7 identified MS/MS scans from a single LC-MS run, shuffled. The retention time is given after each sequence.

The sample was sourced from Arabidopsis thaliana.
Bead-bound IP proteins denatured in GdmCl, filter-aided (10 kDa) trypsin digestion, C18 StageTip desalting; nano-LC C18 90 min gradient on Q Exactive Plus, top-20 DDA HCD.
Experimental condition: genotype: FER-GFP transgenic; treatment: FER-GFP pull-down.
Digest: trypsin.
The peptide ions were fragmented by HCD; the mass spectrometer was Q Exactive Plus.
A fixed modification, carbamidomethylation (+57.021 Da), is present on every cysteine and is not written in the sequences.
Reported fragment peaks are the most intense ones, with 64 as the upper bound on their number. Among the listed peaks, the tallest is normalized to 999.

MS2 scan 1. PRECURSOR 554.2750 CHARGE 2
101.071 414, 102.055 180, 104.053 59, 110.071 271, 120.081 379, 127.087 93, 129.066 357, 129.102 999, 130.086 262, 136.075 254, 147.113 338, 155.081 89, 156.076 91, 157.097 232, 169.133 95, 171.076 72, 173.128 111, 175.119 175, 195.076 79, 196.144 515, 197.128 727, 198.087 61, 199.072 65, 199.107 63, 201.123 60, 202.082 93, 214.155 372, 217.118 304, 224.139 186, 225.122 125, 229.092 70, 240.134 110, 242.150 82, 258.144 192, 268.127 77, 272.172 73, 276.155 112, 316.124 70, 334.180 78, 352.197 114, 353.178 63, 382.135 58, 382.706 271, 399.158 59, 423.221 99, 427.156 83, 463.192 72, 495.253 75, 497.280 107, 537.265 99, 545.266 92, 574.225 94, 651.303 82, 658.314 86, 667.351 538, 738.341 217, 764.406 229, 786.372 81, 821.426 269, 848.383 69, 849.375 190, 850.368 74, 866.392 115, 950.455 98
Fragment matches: 147.113 is y1 +K | 276.155 is y2 +E | 423.221 is y3 +F | 537.265 is y4 +N | 651.303 is y5 +N | 738.341 is y6 +S | 866.392 is y7 +Q | 242.150 is b2 +QI | 129.102 is y1-18 | 130.086 is y1-17 | 258.144 is y2-18 | 848.383 is y7-18 | 849.375 is y7-17 | 224.139 is b2-18 | 225.122 is b2-17 | 352.197 is b3-18 | 353.178 is b3-17 | 101.071 is a1 | 214.155 is a2 | 545.266 is prec-18(2+) | 316.124 is internal SNN | 463.192 is internal SNNF | 102.055 is immonium E | 120.081 is immonium F
Top hit: QIQSNNFEK
Reliability: very strong, 99%
RT: 37.0 min

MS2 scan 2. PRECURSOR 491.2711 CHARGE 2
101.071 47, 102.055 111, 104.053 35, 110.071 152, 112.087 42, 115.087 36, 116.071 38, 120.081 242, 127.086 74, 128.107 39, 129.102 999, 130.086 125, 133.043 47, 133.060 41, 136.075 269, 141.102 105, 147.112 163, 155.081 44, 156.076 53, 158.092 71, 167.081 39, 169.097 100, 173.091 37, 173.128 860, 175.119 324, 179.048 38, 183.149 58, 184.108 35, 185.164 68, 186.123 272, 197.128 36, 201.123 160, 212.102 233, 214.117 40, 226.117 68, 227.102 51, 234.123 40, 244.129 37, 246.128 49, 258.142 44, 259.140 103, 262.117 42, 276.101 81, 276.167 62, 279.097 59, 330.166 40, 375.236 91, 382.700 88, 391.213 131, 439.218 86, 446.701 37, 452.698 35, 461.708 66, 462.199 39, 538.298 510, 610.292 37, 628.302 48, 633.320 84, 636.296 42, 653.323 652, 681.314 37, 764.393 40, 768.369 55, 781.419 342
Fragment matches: 175.119 is y1 +R | 276.167 is y2 +T | 375.236 is y3 +V | 538.298 is y4 +Y | 653.323 is y5 +D | 781.419 is y6 +K | 391.213 is y6(2+) | 201.123 is b2 +SL | 158.092 is y1-17 | 259.140 is y2-17 | 636.296 is y5-17 | 764.393 is y6-17 | 382.700 is y6-17(2+) | 173.128 is a2 | 244.129 is internal KD | 279.097 is internal DY | 112.087 is immonium R-17 | 136.075 is immonium Y
Top hit: SLKDYVTR
Reliability: very strong, 99%
RT: 49.3 min

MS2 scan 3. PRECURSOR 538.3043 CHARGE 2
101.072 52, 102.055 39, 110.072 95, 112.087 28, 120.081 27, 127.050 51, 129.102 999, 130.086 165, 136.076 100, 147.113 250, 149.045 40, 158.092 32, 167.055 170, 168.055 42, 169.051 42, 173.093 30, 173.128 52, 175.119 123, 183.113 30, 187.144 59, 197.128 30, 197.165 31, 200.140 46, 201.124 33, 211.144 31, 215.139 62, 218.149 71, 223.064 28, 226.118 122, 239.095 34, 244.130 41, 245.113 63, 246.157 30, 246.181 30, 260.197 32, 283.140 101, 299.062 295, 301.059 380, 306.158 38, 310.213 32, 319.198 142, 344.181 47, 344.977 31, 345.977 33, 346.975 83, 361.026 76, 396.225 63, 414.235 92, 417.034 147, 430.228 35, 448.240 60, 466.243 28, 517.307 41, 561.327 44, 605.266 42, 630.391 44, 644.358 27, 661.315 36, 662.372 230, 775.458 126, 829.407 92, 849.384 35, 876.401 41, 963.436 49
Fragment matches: 147.113 is y1 +K | 218.149 is y2 +A | 319.198 is y3 +T | 448.240 is y4 +E | 561.327 is y5 +L | 662.372 is y6 +T | 775.458 is y7 +I | 414.235 is b4 | 129.102 is y1-18 | 130.086 is y1-17 | 200.140 is y2-18 | 201.124 is y2-17 | 430.228 is y4-18 | 644.358 is y6-18 | 283.140 is b3-18 | 396.225 is b4-18 | 344.181 is internal TLE | 102.055 is immonium E
Top hit: GDKITLETAK
Reliability: very strong, 99%
RT: 37.9 min

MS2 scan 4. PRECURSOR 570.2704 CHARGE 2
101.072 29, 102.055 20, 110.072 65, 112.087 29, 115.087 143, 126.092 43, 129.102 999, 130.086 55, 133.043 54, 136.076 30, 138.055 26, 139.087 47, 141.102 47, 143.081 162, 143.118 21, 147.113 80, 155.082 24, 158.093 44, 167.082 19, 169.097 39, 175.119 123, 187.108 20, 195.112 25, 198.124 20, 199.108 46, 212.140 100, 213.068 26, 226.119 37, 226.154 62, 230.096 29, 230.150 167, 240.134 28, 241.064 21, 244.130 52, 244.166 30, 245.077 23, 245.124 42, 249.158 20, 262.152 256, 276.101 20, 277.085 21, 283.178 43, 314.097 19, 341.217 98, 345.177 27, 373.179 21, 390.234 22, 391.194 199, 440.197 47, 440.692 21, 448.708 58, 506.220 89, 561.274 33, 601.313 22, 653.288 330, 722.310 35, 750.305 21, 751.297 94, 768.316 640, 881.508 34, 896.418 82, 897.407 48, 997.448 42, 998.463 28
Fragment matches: 175.119 is y1 +R | 262.152 is y2 +S | 391.194 is y3 +E | 506.220 is y4 +D | 653.288 is y5 +F | 768.316 is y6 +N(deam) | 896.418 is y7 +K | 448.708 is y7(2+) | 143.081 is b2 +AA | 244.130 is b3 +T | 158.093 is y1-17 | 245.124 is y2-17 | 373.179 is y3-18 | 750.305 is y6-18 | 751.297 is y6-17 | 440.197 is y7-17(2+) | 226.119 is b3-18 | 115.087 is a2 | 212.140 is internal TK-18 | 230.150 is internal TK | 245.077 is internal DE | 345.177 is internal TKN(deam) | 102.055 is immonium E | 112.087 is immonium R-17
Top hit: AATKN(deam)FDESR
Reliability: very strong, 99%
RT: 29.0 min

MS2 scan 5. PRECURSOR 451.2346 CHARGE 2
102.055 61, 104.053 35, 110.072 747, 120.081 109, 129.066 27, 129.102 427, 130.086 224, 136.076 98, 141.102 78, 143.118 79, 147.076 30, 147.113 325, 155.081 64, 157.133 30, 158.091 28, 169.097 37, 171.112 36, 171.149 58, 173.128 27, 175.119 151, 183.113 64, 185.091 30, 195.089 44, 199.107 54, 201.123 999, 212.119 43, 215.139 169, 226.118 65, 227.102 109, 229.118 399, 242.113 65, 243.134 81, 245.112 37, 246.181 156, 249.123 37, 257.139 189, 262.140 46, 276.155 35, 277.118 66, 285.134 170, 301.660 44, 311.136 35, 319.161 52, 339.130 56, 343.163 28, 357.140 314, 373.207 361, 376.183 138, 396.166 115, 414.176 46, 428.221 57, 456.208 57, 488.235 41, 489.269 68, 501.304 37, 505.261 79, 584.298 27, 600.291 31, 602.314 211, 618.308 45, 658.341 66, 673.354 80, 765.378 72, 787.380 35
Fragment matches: 147.113 is y1 +K | 246.181 is y2 +V | 505.261 is y5 +GSD | 602.314 is y6 +P | 301.660 is y6(2+) | 673.354 is y7 +A | 229.118 is b2 +DL | 129.102 is y1-18 | 130.086 is y1-17 | 488.235 is y5-17 | 584.298 is y6-18 | 201.123 is a2 | 226.118 is internal APG | 242.113 is internal PGS | 357.140 is internal PGSD | 456.208 is internal PGSDV
Top hit: DLAPGSDVK
Reliability: very strong, 99%
RT: 37.2 min

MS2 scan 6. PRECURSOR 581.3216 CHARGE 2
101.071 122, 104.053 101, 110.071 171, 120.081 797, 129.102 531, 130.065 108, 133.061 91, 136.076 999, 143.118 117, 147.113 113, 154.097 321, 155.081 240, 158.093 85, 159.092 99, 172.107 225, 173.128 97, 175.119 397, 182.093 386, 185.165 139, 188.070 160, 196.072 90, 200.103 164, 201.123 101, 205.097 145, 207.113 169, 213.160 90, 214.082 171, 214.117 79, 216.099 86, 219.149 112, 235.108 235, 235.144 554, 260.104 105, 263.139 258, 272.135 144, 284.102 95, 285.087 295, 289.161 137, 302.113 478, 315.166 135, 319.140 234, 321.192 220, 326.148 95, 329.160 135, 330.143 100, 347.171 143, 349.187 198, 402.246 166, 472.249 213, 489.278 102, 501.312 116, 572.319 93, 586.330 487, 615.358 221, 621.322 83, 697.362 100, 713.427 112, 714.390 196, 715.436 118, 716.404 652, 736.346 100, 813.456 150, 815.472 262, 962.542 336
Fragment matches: 175.119 is y1 +R | 289.161 is y2 +N | 402.246 is y3 +I | 501.312 is y4 +V | 615.358 is y5 +N | 716.404 is y6 +T | 815.472 is y7 +V | 962.542 is y8 +F | 200.103 is b2 +QA | 347.171 is b3 +F | 158.093 is y1-17 | 272.135 is y2-17 | 182.093 is b2-18 | 329.160 is b3-18 | 330.143 is b3-17 | 101.071 is a1 | 172.107 is a2 | 572.319 is prec-18(2+) | 315.166 is internal VTN | 120.081 is immonium F
Top hit: QAFVTNVINR
Reliability: very strong, 99%
RT: 66.5 min

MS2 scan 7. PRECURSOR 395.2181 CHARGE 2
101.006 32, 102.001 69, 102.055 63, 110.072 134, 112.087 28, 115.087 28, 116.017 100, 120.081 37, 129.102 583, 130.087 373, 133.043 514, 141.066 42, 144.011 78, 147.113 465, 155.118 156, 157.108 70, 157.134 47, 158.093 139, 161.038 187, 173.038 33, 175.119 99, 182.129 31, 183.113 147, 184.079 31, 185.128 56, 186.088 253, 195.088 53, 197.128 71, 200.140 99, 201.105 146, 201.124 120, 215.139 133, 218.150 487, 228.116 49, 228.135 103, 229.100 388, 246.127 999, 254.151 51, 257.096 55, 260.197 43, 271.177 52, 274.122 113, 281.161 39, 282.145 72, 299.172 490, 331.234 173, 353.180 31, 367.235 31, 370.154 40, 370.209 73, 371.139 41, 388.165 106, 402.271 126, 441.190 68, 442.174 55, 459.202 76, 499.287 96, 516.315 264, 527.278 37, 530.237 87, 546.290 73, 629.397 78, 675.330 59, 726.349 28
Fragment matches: 147.113 is y1 +K | 218.150 is y2 +A | 331.234 is y3 +L | 402.271 is y4 +A | 516.315 is y5 +N | 629.397 is y6 +L | 274.122 is b2 +CL | 388.165 is b3 +N | 459.202 is b4 +A | 129.102 is y1-18 | 130.087 is y1-17 | 200.140 is y2-18 | 201.124 is y2-17 | 499.287 is y5-17 | 370.154 is b3-18 | 371.139 is b3-17 | 441.190 is b4-18 | 442.174 is b4-17 | 133.043 is a1 | 246.127 is a2 | 157.134 is internal AL-28 | 158.093 is internal NA-28 | 185.128 is internal AL | 186.088 is internal NA | 228.135 is internal LN | 299.172 is internal LNA | 370.209 is internal NALA
Top hit: CLNALAK
Reliability: very strong, 99%
RT: 37.9 min